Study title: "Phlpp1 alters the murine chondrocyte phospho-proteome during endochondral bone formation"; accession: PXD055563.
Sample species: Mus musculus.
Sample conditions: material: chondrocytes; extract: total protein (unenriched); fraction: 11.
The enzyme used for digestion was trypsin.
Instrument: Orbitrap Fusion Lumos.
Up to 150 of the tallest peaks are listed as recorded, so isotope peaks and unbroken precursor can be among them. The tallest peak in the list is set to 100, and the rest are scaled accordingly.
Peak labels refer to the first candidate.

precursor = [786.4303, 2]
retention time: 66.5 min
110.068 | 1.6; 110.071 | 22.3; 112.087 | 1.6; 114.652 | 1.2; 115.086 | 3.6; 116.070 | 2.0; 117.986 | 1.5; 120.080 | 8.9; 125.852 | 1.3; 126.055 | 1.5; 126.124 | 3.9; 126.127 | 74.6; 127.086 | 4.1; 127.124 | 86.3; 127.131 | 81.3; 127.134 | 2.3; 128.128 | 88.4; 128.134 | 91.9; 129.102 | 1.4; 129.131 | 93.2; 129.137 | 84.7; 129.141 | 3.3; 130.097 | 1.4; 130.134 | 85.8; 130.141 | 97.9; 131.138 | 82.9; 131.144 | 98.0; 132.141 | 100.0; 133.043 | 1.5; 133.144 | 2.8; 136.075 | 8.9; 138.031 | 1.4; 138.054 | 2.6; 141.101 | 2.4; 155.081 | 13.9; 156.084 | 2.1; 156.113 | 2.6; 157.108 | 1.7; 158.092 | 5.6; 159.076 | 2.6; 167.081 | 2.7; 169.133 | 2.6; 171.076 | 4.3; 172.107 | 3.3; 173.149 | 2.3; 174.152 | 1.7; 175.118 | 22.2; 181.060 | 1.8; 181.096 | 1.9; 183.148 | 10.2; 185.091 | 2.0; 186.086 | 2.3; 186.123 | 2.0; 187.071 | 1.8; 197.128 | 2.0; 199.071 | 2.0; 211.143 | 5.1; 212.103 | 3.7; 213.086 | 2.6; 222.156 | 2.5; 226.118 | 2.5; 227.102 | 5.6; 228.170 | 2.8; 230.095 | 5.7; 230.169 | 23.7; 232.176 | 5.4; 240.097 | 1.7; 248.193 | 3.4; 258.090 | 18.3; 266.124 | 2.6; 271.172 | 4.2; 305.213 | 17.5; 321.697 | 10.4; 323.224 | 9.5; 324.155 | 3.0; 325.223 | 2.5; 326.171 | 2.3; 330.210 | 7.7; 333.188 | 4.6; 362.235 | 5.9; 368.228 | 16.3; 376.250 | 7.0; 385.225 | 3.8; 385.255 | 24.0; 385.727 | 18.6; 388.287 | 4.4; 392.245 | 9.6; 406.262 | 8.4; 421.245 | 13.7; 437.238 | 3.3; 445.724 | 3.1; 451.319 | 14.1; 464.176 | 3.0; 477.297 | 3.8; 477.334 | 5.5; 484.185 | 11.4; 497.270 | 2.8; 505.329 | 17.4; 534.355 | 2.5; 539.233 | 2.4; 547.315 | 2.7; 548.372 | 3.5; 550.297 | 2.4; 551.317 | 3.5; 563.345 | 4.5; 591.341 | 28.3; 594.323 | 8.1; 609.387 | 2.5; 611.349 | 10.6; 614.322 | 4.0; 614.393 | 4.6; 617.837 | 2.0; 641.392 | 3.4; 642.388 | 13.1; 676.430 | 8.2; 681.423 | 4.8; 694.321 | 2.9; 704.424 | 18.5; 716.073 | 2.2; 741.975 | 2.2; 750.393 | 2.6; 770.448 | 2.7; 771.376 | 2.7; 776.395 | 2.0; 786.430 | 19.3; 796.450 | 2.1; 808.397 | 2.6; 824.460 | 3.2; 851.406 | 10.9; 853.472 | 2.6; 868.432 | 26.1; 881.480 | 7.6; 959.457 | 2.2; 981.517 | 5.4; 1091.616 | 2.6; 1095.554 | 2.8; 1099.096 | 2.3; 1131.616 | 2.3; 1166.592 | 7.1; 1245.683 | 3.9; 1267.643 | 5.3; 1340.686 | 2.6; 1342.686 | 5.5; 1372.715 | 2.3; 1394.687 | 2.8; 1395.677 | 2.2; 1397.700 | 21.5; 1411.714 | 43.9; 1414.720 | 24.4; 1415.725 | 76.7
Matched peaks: {"175.12": "y1", "385.26": "y3", "611.35": "y5", "771.38": "y6", "868.43": "y7", "981.52": "y8", "1095.55": "y9", "1166.59": "y10", "406.26": "b1", "477.30": "b2", "591.34": "b3", "704.42": "b4", "157.11": "y1-18", "158.09": "y1-17", "368.23": "y3-17", "497.27": "y4-17", "594.32": "y5-17", "851.41": "y7-17", "563.35": "a3", "676.43": "a4", "786.43": "parent(2+)", "324.16": "int(PEP)", "437.24": "int(PEPI)", "484.19": "int(PC[Carbamidomethyl]PE)", "694.32": "int(PC[Carbamidomethyl]PEPI)", "112.09": "immonium R-17", "133.04": "immonium C(cam)", "305.21": "tag ion", "126.12": "tag reporter", "126.13": "tag reporter", "127.12": "tag reporter", "127.13": "tag reporter", "127.13": "tag reporter", "128.13": "tag reporter", "128.13": "tag reporter", "129.13": "tag reporter", "129.14": "tag reporter", "129.14": "tag reporter", "130.13": "tag reporter", "130.14": "tag reporter", "131.14": "tag reporter", "131.14": "tag reporter", "132.14": "tag reporter", "133.14": "tag reporter"}
Top candidate: [TMTpro]-TANIPC[Carbamidomethyl]PEPIR - 0.99
Formula: C62[13C]7H115N17[15N]2O20S
Theoretical neutral mass: 1570.8462 Da
Explained intensity: 68%
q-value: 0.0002
Organism: Mus musculus
Observed mass: 1570.846 Da
Residues whose order the peaks leave open: P7-E8, P9-I10